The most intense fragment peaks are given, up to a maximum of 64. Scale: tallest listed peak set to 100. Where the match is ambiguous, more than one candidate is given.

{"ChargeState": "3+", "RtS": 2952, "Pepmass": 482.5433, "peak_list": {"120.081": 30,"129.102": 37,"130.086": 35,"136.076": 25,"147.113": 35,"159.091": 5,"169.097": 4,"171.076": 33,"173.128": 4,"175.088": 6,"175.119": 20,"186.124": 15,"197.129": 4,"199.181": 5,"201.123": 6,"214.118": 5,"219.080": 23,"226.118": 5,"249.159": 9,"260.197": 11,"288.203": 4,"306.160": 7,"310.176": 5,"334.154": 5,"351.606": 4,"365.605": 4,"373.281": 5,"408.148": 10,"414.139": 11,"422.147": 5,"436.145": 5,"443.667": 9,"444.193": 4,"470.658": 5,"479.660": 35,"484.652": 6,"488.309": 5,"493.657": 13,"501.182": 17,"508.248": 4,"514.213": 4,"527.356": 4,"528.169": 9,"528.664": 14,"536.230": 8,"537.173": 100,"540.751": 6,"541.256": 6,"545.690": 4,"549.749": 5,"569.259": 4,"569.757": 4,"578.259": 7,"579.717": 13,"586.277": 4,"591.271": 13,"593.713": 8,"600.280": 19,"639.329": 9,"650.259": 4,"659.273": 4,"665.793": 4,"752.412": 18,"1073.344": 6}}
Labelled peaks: y1 +K 147.11; y2 +L 260.20; y3 +I 373.28; y4 +D 488.31; y9++ 549.75; y10++ +T 600.28; y11++ +M 665.79; b9 1073.34; y1-H2O 129.10; y1-NH3 130.09; y9-H2O++ 540.75; y10-H2O++ 591.27; a2 219.08; y9-H2O++ iso1 541.26
Ranked matches:
#1 DMTSEQLDDILK with a calcium ion in place of two protons (+37.947 Da) (unlocalised) 0.90

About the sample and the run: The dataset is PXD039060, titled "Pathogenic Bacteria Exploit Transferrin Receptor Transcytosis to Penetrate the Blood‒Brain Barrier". Species of origin: Homo sapiens. The sample: strain: HBMEC (human brain microvascular endothelial cells). Digestion was done with trypsin. Note that the data were acquired on Q Exactive HF with HCD fragmentation.